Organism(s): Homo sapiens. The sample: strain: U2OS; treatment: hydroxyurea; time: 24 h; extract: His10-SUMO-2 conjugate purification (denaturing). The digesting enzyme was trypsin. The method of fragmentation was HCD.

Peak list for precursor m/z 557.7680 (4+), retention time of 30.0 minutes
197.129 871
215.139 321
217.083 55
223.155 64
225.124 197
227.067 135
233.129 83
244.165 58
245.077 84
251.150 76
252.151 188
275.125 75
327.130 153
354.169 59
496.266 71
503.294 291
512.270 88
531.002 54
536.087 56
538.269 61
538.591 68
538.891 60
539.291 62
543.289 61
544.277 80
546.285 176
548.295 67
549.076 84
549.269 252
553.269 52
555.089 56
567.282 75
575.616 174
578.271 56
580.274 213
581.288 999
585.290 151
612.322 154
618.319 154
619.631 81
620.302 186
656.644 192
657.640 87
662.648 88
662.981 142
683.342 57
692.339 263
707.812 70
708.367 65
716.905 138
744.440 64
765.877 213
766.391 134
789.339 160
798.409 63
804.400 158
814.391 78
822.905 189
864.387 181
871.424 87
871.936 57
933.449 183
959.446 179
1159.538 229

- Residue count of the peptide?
  It has 18 residues.

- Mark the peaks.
  y4 503.294 | y4(2+) 252.151 | y5 +D 618.319 | y6 +W 804.400 | y7 +E 933.449 | y9 +PE 1159.538 | y9(2+) 580.274 | y11(2+) +KK 708.367 | y12(2+) +D 765.877 | y13(2+) +N 822.905 | y14(2+) +P 871.424 | y14(3+) 581.288 | y15(3+) +D 619.631 | y16(3+) +E 662.648 | y13-NH3(2+) 814.391 | b2-H2O 225.124 | b3-H2O 354.169 | a2 215.139 | precursor-H2O(4+) 553.269 | int ED-CO 217.083 | int ED-H2O 227.067 | int ED 245.077 | int DPN 327.130 | y16(3+) M+1 662.981

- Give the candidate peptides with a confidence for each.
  {"EIEDPNDKKPEEWDERAK": "confident, 99%"}

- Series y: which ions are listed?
  y4, y5, y6, y7, y9, y11, y12, y13, y14, y15 and y16.

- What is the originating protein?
  Calmegin (CLGN, O14967), residues 266 to 283.

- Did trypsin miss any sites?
  The enzyme failed to cut after K8 and R16, giving a count of 2.

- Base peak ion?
  The peak at m/z 581.288 is the ion y14(3+), which here means the last 14 residues (PNDKKPEEWDERAK), charge 3+.